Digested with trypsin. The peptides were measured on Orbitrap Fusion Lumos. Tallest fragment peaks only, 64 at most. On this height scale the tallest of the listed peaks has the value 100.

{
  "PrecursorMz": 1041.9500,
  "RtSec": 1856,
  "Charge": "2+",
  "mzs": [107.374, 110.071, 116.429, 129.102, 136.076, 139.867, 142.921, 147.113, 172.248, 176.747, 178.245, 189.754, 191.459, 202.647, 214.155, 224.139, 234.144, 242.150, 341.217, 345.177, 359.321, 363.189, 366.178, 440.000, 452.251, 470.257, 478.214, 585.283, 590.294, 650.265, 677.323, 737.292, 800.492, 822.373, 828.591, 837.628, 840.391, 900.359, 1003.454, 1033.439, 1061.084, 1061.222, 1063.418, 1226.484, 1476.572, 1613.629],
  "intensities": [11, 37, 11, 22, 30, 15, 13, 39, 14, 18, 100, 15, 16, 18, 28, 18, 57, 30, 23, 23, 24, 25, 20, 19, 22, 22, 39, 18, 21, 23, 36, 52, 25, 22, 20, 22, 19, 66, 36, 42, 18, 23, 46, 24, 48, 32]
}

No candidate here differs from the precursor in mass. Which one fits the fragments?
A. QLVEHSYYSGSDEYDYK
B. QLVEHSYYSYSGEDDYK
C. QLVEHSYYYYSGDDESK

Candidate C, QLVEHSYYYYSGDDESK. Matched ions (b and y): 8 for A, 8 for B and 14 for C.

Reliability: 99%
Ion assignments:
- y1, 147.113
- y2, 234.144
- y3, 363.189
- y4, 478.214
- y6, 650.265
- y7, 737.292
- y8, 900.359
- y9, 1063.418
- y10, 1226.484
- y12, 1476.572
- y13, 1613.629
- b2, 242.150
- b3, 341.217
- b4, 470.257
- y1-H2O, 129.102
- y3-H2O, 345.177
- b2-H2O, 224.139
- b4-H2O, 452.251
- b5-NH3, 590.294
- b6-NH3, 677.323
- b7-NH3, 840.391
- b8-NH3, 1003.454
- a2, 214.155
- prec-NH3++, 1033.439
- internal-VEH, 366.178
- immonium H, 110.071
- immonium Y, 136.076